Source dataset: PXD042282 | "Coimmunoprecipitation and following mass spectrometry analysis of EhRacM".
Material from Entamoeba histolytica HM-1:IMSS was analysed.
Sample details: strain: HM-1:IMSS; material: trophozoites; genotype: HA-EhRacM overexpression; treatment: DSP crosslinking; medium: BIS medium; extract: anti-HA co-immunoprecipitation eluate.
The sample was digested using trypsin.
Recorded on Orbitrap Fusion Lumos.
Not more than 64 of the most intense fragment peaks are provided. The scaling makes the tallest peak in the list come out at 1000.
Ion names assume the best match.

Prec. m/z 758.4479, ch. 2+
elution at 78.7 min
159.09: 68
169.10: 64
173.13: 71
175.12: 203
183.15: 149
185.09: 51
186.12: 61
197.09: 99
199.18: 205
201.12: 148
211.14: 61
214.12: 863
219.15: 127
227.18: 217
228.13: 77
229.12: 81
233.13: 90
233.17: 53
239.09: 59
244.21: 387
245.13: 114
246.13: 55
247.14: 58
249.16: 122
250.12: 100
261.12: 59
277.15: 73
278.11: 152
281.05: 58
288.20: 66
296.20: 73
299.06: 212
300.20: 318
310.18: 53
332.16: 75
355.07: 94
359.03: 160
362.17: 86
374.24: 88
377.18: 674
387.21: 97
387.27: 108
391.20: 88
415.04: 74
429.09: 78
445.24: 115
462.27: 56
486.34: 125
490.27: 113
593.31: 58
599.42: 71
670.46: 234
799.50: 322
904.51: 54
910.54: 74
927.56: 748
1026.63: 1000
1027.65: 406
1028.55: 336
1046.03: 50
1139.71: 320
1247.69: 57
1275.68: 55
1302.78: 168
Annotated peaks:
- 175.12: y1 +R
- 288.20: y2 +I
- 387.27: y3 +V
- 486.34: y4 +V
- 599.42: y5 +I
- 670.46: y6 +A
- 799.50: y7 +E
- 927.56: y8 +Q
- 1026.63: y9 +V
- 1139.71: y10 +I
- 1302.78: y11 +Y
- 214.12: b2 +VN
- 377.18: b3 +Y
- 490.27: b4 +I
- 910.54: y8-NH3
- 197.09: b2-NH3
- 186.12: a2
- 462.27: a4
- 228.13: VQ internal
- 249.16: YI-CO internal
- 250.12: NY-CO internal
- 277.15: YI internal
- 278.11: NY internal
- 391.20: NYI internal
Peptide call: VNYIVQEAIVVIR
Probability correct: 0.99
Mods: none
Chemical formula: C70H118N18O19
Precursor mass error: -0.5 ppm
Cleavages seen: 11 of 12
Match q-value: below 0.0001
Species: Entamoeba histolytica
Stretches of unproven order: V1-N2